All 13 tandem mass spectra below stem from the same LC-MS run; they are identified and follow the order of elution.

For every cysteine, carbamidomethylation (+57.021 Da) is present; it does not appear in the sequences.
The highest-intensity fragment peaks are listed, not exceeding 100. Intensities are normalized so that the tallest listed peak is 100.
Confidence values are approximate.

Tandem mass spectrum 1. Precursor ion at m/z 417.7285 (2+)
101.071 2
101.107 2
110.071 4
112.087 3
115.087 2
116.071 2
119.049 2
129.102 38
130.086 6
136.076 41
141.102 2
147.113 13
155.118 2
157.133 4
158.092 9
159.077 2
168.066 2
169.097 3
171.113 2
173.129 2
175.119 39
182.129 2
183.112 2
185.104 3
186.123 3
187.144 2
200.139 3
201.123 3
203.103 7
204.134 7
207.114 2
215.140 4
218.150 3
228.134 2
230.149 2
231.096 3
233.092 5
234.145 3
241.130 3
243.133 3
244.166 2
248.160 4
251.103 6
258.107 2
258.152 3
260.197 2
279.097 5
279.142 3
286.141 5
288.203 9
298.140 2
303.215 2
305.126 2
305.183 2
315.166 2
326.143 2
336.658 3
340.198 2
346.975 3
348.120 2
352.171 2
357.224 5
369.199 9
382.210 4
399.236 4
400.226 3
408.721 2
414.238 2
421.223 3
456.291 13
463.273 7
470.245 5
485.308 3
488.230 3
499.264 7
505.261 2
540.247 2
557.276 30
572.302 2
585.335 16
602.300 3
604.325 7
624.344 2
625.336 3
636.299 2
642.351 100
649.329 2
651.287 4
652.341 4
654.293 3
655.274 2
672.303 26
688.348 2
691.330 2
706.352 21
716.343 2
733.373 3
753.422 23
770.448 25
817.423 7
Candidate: KGEVVM(ox)R (90%)
Assigned peaks: 175.119: y1, 421.223: y3, 649.329: y5, 706.352: y6, 186.123: b2, 315.166: b3, 414.238: b4, 158.092: y1-NH3, 305.126: y2-NH3, 357.224: y3-CH4SO, 456.291: y4-CH4SO, 585.335: y5-CH4SO, 688.348: y6-H2O, 169.097: b2-NH3, 298.140: b3-NH3, 101.107: a1, 408.721: precursor-H2O(2+), 112.087: Imm-R-NH3

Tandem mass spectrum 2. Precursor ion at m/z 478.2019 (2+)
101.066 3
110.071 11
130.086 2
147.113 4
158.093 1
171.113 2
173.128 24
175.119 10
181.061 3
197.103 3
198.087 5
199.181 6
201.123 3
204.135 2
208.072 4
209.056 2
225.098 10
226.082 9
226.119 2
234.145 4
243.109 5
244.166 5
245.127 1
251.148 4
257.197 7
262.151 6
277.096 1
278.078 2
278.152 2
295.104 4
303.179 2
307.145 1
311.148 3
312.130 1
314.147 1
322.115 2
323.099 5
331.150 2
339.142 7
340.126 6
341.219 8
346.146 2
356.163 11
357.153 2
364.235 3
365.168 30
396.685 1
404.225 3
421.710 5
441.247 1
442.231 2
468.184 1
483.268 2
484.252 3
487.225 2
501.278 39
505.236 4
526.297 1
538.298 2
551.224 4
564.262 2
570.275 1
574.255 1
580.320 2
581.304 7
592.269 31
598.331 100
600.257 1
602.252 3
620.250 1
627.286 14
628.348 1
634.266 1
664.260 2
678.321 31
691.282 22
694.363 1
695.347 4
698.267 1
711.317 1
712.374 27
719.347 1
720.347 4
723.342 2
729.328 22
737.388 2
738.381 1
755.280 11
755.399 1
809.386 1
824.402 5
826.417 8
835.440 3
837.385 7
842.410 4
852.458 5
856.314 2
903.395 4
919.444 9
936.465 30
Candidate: SIGM(ox)NM(ox)DR (90%)
Assigned peaks: 175.119: y1, 551.224: y4, 698.267: y5, 755.280: y6, 201.123: b2, 158.093: y1-NH3, 487.225: y4-CH4SO, 634.266: y5-CH4SO, 691.282: y6-CH4SO, 173.128: a2

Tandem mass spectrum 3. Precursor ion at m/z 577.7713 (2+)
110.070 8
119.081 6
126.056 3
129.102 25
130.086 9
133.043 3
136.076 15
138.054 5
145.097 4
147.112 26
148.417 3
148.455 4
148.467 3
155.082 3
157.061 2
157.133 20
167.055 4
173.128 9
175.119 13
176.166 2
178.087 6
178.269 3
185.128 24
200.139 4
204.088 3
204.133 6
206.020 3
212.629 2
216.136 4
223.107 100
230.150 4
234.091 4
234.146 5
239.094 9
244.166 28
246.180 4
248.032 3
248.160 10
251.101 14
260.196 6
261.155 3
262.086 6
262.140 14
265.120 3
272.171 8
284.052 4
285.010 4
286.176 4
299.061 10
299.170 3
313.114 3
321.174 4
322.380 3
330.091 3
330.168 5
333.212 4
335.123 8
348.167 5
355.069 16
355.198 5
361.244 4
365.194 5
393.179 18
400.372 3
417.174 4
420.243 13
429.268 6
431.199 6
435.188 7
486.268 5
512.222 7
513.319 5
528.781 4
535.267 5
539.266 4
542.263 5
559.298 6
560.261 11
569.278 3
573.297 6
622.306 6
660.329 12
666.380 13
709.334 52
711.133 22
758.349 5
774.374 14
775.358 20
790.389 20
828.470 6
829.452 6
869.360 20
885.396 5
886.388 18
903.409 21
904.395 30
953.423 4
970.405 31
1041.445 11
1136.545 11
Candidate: LATCSSDSSVK (99%)
Assigned peaks: 147.112: y1, 246.180: y2, 333.212: y3, 420.243: y4, 535.267: y5, 622.306: y6, 709.334: y7, 869.360: y8, 435.188: y8(2+), 970.405: y9, 1041.445: y10, 185.128: b2, 286.176: b3, 129.102: y1-H2O, 130.086: y1-NH3, 512.222: y10-H2O(2+), 157.133: a2, 133.043: Imm-C(cam)

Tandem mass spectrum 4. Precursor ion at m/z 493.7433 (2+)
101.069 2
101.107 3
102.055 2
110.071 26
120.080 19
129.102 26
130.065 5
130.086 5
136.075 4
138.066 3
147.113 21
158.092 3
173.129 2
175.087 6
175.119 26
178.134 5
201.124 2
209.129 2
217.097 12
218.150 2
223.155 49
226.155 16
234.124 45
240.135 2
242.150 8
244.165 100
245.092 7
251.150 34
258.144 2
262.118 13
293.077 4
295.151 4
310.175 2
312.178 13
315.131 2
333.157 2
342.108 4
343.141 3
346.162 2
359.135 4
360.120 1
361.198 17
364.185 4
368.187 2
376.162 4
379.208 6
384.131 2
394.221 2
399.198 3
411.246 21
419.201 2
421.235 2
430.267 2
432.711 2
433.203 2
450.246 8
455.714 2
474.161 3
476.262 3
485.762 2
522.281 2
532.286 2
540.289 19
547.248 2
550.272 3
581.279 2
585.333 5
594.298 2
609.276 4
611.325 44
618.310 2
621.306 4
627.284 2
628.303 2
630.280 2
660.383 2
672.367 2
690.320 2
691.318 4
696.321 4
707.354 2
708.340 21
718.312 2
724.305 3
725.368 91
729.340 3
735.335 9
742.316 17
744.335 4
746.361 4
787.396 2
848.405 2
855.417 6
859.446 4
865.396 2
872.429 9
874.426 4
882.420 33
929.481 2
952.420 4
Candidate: NFNAEVHR (99%)
Assigned peaks: 175.119: y1, 312.178: y2, 411.246: y3, 540.289: y4, 611.325: y5, 725.368: y6, 872.429: y7, 262.118: b2, 376.162: b3, 158.092: y1-NH3, 295.151: y2-NH3, 394.221: y3-NH3, 522.281: y4-H2O, 594.298: y5-NH3, 707.354: y6-H2O, 708.340: y6-NH3, 855.417: y7-NH3, 245.092: b2-NH3, 359.135: b3-NH3, 234.124: a2, 315.131: internal NAE, 333.157: internal FNA, 102.055: Imm-E, 110.071: Imm-H, 120.080: Imm-F

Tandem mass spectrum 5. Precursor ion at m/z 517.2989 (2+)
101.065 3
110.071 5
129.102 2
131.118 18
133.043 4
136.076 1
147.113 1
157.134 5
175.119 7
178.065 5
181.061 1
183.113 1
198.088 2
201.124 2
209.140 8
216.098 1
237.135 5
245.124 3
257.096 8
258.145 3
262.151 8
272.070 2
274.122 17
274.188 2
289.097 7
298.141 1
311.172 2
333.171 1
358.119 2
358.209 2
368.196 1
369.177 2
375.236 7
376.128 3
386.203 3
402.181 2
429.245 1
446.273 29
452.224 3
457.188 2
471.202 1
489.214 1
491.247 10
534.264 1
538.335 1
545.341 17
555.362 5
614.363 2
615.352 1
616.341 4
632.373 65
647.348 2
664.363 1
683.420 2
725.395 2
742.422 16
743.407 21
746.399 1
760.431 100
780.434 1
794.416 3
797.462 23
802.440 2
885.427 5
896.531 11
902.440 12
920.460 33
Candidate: HVNQPGILR (90%)
Assigned peaks: 175.119: y1, 555.362: y5, 683.420: y6, 797.462: y7, 896.531: y8, 237.135: b2, 746.399: b7, 538.335: y5-NH3, 780.434: y7-NH3, 209.140: a2, 110.071: Imm-H

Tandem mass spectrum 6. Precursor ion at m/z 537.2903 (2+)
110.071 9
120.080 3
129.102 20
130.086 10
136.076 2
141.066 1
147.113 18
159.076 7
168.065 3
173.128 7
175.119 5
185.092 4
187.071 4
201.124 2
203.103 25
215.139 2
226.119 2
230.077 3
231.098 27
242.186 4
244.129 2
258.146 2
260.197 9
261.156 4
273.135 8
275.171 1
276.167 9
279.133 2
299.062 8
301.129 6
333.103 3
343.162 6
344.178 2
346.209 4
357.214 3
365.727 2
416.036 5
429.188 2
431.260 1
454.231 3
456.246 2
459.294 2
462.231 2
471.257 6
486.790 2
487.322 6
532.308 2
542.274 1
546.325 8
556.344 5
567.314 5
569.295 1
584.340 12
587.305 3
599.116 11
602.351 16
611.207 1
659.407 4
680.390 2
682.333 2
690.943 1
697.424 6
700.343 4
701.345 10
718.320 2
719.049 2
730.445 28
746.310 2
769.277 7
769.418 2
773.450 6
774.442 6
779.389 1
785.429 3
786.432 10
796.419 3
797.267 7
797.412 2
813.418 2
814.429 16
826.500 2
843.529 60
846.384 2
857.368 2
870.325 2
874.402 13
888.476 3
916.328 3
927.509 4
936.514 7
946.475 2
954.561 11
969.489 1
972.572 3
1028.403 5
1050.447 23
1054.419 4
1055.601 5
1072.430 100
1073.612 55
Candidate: HYGALTGLNK (90%)
Assigned peaks: 147.113: y1, 261.156: y2, 431.260: y4, 532.308: y5, 773.450: y8, 936.514: y9, 301.129: b2, 429.188: b4, 542.274: b5, 700.343: b7, 813.418: b8, 129.102: y1-H2O, 130.086: y1-NH3, 244.129: y2-NH3, 357.214: y3-NH3, 258.146: y5-NH3(2+), 682.333: b7-H2O, 273.135: a2, 785.429: a8, 110.071: Imm-H, 136.076: Imm-Y

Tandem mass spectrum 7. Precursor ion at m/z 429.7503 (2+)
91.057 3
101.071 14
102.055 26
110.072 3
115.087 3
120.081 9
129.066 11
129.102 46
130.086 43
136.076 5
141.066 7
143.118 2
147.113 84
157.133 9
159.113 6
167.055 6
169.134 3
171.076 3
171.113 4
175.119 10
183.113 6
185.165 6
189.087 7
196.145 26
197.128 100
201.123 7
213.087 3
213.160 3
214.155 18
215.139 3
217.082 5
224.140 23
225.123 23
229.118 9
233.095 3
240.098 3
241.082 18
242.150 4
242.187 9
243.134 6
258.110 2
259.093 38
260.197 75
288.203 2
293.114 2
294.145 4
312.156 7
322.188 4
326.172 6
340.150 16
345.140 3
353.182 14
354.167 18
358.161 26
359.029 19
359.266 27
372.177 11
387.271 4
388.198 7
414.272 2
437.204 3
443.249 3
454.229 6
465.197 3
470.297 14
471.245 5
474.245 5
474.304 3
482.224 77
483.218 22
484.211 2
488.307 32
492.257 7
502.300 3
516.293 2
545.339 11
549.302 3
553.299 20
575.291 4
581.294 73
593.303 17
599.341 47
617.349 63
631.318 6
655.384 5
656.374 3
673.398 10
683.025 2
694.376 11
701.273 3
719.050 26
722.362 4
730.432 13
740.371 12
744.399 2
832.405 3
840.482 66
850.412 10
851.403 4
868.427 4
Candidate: QLEEVLK (99%)
Assigned peaks: 147.113: y1, 260.197: y2, 359.266: y3, 488.307: y4, 617.349: y5, 730.432: y6, 242.150: b2, 129.102: y1-H2O, 130.086: y1-NH3, 242.187: y2-H2O, 470.297: y4-H2O, 599.341: y5-H2O, 224.140: b2-H2O, 225.123: b2-NH3, 353.182: b3-H2O, 354.167: b3-NH3, 482.224: b4-H2O, 581.294: b5-H2O, 694.376: b6-H2O, 101.071: a1, 214.155: a2, 185.165: internal VL-CO, 201.123: internal EV-CO, 213.160: internal VL, 215.139: internal LE-CO, 229.118: internal EV, 241.082: internal EE-H2O, 243.134: internal LE, 259.093: internal EE, 340.150: internal EEV-H2O, 358.161: internal EEV, 372.177: internal LEE, 471.245: internal LEEV, 102.055: Imm-E

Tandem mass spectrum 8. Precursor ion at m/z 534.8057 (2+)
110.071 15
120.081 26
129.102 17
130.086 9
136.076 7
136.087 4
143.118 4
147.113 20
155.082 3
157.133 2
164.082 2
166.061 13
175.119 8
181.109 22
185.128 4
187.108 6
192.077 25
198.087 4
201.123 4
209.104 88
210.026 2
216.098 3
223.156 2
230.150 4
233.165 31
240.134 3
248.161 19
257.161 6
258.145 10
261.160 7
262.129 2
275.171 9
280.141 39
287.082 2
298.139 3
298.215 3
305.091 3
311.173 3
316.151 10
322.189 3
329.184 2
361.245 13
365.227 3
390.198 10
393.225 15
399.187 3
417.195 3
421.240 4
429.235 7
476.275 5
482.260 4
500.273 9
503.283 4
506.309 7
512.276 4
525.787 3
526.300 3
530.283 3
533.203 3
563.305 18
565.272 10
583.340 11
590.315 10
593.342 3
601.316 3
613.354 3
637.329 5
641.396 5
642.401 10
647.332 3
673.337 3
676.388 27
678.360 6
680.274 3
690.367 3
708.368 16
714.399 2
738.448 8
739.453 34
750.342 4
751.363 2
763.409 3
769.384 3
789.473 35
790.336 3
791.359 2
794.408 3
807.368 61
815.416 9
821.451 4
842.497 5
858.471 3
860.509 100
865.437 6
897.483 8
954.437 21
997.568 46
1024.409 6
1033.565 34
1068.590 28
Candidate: AHAILSDLTK (99%)
Assigned peaks: 147.113: y1, 248.161: y2, 361.245: y3, 476.275: y4, 563.305: y5, 676.388: y6, 789.473: y7, 860.509: y8, 997.568: y9, 209.104: b2, 280.141: b3, 393.225: b4, 506.309: b5, 593.342: b6, 708.368: b7, 821.451: b8, 129.102: y1-H2O, 130.086: y1-NH3, 230.150: y2-H2O, 842.497: y8-H2O, 262.129: b3-H2O, 181.109: a2, 365.227: a4, 157.133: internal AI-CO, 185.128: internal AI, 201.123: internal LS, 298.139: internal LSD-H2O, 298.215: internal AIL, 316.151: internal LSD, 322.189: internal HAI, 429.235: internal ILSD, 110.071: Imm-H

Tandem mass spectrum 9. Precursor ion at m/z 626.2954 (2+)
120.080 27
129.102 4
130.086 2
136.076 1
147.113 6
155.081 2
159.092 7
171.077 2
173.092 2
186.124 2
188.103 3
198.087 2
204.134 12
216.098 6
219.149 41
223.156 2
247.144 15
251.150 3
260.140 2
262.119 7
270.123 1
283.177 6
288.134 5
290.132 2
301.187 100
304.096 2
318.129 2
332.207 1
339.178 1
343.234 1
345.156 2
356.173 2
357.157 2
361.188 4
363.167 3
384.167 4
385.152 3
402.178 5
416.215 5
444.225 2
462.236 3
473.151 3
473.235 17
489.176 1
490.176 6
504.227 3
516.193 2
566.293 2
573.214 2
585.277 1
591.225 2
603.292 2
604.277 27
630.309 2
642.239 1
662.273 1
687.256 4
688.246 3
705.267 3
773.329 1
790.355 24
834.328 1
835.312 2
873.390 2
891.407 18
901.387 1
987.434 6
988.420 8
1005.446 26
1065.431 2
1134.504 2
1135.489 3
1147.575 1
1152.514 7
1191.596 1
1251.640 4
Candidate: VFNTWMGDPGK (99%)
Assigned peaks: 147.113: y1, 204.134: y2, 301.187: y3, 416.215: y4, 473.235: y5, 604.277: y6, 790.355: y7, 891.407: y8, 1005.446: y9, 1152.514: y10, 247.144: b2, 361.188: b3, 462.236: b4, 129.102: y1-H2O, 130.086: y1-NH3, 186.124: y2-H2O, 283.177: y3-H2O, 773.329: y7-NH3, 873.390: y8-H2O, 987.434: y9-H2O, 988.420: y9-NH3, 1134.504: y10-H2O, 1135.489: y10-NH3, 444.225: b4-H2O, 630.309: b5-H2O, 219.149: a2, 155.081: internal PG, 188.103: internal NT-CO, 198.087: internal NT-H2O, 216.098: internal NT, 260.140: internal TW-CO, 262.119: internal FN, 270.123: internal TW-H2O, 288.134: internal TW, 290.132: internal WM-CO, 304.096: internal MGD, 318.129: internal WM, 345.156: internal FNT-H2O, 363.167: internal FNT, 384.167: internal NTW-H2O, 402.178: internal NTW, 490.176: internal WMGD, 120.080: Imm-F, 159.092: Imm-W

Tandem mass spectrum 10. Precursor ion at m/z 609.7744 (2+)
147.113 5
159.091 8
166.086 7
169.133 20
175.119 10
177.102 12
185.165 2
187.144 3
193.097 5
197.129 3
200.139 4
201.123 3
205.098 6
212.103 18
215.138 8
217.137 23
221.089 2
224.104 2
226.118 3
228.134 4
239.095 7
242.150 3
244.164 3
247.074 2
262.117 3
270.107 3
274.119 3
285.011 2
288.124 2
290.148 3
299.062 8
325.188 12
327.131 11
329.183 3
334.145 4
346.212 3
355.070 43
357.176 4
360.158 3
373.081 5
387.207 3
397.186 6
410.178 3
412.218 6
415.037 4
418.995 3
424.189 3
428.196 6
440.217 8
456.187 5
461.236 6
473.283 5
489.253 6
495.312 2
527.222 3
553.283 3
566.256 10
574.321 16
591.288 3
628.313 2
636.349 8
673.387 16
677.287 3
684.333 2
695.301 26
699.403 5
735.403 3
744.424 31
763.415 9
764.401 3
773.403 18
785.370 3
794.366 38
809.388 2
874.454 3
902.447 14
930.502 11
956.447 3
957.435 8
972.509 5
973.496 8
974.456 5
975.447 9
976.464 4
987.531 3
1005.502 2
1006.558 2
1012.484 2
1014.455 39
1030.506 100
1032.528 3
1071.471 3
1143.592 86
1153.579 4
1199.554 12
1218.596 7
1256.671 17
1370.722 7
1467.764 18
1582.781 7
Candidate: GFGYVEFEDR (99%)
Assigned peaks: 175.119: y1, 290.148: y2, 566.256: y4, 695.301: y5, 794.366: y6, 957.435: y7, 1014.455: y8, 205.098: b2, 262.117: b3, 677.287: y5-H2O, 177.102: a2
Likely interfering peptide: IMDPNIIGAEHYNIAR (3+, m/z 609.65): 360.158: b3, 473.283: y4, 636.349: y5, 773.403: y6, 902.447: y7, 1030.506: y9, 1143.592: y10, 1256.671: y11, 1370.722: y12, 1467.764: y13

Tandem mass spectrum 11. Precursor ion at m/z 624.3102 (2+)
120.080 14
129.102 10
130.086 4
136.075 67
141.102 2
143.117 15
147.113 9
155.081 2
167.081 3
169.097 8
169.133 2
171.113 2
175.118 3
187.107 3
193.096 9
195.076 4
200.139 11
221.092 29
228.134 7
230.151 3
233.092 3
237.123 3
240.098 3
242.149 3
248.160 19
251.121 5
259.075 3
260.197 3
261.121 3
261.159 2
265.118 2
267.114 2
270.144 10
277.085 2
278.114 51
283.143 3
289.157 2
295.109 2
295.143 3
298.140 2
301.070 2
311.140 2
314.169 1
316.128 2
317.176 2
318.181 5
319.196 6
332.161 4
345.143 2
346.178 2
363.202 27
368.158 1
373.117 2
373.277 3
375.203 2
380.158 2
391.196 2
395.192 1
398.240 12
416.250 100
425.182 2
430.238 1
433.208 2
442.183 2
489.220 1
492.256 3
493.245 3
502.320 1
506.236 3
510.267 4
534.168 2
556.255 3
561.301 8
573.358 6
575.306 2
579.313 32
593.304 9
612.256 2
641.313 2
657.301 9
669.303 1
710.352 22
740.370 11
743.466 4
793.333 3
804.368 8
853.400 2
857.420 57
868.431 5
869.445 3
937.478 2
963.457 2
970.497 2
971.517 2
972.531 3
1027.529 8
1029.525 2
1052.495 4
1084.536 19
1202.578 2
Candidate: YGGIFMYPATK (99%)
Assigned peaks: 147.113: y1, 248.160: y2, 319.196: y3, 416.250: y4, 579.313: y5, 710.352: y6, 857.420: y7, 970.497: y8, 1027.529: y9, 1084.536: y10, 221.092: b2, 278.114: b3, 391.196: b4, 669.303: b6, 129.102: y1-H2O, 130.086: y1-NH3, 230.151: y2-H2O, 398.240: y4-H2O, 561.301: y5-H2O, 193.096: a2, 363.202: a4, 641.313: a6, 141.102: internal PA-CO, 143.117: internal GI-CO, 169.097: internal PA, 171.113: internal GI, 228.134: internal GGI, 261.121: internal YP, 261.159: internal IF, 267.114: internal MY-CO, 270.144: internal PAT, 295.109: internal MY, 318.181: internal GIF, 332.161: internal YPA, 375.203: internal GGIF, 433.208: internal YPAT, 120.080: Imm-F, 136.075: Imm-Y

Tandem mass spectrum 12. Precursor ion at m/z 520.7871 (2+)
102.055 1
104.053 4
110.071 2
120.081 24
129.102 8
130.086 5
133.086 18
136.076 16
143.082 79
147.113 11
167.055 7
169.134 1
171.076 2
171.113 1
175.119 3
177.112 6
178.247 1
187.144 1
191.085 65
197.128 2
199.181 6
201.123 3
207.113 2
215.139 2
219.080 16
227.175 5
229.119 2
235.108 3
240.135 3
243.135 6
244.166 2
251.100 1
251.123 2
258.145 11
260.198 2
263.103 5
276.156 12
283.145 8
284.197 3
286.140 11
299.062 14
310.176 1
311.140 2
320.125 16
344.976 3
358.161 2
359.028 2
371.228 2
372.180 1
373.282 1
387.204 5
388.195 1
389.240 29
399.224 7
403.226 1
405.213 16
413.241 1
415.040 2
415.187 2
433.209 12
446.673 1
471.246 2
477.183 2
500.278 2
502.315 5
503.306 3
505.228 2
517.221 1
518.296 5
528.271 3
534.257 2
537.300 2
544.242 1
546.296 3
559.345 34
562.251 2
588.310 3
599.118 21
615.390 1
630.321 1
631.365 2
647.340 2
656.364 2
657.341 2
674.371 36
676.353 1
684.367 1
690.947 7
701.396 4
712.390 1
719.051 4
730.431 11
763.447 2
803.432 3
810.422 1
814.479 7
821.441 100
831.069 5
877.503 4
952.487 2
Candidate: YFVEEILK (90%)
Assigned peaks: 147.113: y1, 260.198: y2, 373.282: y3, 631.365: y5, 730.431: y6, 877.503: y7, 311.140: b2, 129.102: y1-H2O, 130.086: y1-NH3, 283.145: a2, 102.055: Imm-E, 120.081: Imm-F, 136.076: Imm-Y

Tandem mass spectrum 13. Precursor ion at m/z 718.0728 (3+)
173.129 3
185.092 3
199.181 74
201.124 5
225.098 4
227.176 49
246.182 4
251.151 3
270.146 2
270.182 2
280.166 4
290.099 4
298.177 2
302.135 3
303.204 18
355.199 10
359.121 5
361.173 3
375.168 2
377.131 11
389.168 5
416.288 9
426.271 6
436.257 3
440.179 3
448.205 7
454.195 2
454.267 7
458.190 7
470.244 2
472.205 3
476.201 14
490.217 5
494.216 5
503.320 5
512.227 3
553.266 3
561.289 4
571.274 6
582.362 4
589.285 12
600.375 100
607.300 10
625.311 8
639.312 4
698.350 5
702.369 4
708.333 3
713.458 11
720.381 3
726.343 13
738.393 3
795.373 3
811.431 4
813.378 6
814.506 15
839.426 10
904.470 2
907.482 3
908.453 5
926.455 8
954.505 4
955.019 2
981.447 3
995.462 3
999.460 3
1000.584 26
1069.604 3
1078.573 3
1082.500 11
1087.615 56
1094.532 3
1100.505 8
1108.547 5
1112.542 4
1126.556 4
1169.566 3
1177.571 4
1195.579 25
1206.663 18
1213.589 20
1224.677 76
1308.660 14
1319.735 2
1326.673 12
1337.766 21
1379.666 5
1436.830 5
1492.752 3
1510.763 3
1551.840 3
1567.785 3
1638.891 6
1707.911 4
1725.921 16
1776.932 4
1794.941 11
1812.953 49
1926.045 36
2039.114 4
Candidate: LLISSSDVIHSWTIPSIGVK (99%)
Assigned peaks: 246.182: y2, 303.204: y3, 416.288: y4, 503.320: y5, 600.375: y6, 713.458: y7, 814.506: y8, 1000.584: y9, 1087.615: y10, 1224.677: y11, 1337.766: y12, 1436.830: y13, 1638.891: y15, 1725.921: y16, 1812.953: y17, 1926.045: y18, 2039.114: y19, 227.176: b2, 720.381: b13(2+), 582.362: y6-H2O, 1069.604: y10-H2O, 1206.663: y11-H2O, 811.431: y15-NH3(2+), 1707.911: y16-H2O, 1794.941: y17-H2O, 199.181: a2, 173.129: internal IS-CO, 185.092: internal PS, 201.124: internal IS, 225.098: internal HS, 251.151: internal IH, 270.182: internal IGV, 280.166: internal IPS-H2O, 290.099: internal SSD, 298.177: internal IPS, 302.135: internal SDV, 355.199: internal PSIG, 375.168: internal SWT, 377.131: internal SSSD, 389.168: internal SSDV, 454.267: internal PSIGV, 512.227: internal HSWT

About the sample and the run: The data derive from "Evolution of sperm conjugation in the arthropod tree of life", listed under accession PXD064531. The sample: organism: Lepyronia quadrangularis; material: spermatostyles (pooled from several males); extract: SDS-PAGE gel slice, in-gel tryptic digest; fraction: gel slice 3. Digestion was done with trypsin. Data were collected on Orbitrap Fusion Lumos.